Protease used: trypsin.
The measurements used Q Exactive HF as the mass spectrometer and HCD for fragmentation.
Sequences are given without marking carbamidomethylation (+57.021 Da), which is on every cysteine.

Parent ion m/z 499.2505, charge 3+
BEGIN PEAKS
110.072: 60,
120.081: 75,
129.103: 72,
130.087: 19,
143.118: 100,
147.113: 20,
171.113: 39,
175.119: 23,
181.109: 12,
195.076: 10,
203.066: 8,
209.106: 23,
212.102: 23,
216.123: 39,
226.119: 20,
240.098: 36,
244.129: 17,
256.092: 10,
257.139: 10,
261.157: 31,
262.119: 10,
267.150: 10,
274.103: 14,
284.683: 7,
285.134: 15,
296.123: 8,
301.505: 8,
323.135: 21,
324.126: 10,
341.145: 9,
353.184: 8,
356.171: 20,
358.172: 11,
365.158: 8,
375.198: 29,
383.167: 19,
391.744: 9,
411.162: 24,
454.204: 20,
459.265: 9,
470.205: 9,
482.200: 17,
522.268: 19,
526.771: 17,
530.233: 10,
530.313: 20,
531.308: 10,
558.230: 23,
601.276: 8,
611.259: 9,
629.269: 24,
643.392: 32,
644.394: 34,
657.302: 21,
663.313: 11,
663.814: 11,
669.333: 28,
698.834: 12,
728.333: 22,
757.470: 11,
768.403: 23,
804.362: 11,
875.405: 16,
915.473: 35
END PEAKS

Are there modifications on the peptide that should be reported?
No reportable modification.

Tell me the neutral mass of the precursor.
The value is 1494.730 Da, the product of (m/z − 1.00728) and 3.

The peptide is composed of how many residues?
A total of 13 residues.

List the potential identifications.
1) VASDAHFVFFNNK [99%]

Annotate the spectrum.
{"147.11": "y1+", "261.16": "y2+", "375.20": "y3+", "522.27": "y4+", "669.33": "y5+", "768.40": "y6+", "915.47": "y7+", "526.77": "y8++", "663.31": "y11++", "698.83": "y12++", "171.11": "b2+", "728.33": "b7+", "129.10": "y1-H2O+", "130.09": "y1-NH3+", "244.13": "y2-NH3+", "358.17": "y3-NH3+", "143.12": "a2+", "203.07": "int(SD)", "256.09": "int(ASD-H2O)", "257.14": "int(HF-CO)", "262.12": "int(FN)", "274.10": "int(ASD)", "285.13": "int(HF)", "356.17": "int(AHF)", "411.16": "int(SDAH)", "110.07": "imm(H)", "120.08": "imm(F)", "663.81": "y11++ iso1"}

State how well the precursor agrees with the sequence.
The m/z should be 499.2491 in theory, so the error is +2.7 ppm.